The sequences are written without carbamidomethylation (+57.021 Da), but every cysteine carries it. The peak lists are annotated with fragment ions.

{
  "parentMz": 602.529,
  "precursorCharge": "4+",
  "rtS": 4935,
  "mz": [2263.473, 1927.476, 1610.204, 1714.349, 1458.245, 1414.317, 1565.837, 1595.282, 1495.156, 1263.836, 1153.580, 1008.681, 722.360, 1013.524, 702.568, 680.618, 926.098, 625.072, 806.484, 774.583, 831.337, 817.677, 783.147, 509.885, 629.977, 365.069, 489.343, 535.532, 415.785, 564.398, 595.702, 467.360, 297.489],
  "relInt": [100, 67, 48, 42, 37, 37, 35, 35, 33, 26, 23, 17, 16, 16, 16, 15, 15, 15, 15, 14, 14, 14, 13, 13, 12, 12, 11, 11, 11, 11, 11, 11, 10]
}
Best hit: no confident match

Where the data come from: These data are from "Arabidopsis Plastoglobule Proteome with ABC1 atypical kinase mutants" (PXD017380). The biological source of the sample is Arabidopsis thaliana. Sample details: strain: Col-0; time: 2.5 weeks growth; medium: soil, 16 hour photoperiod. Digest: trypsin. The measurements were made on Q Exactive.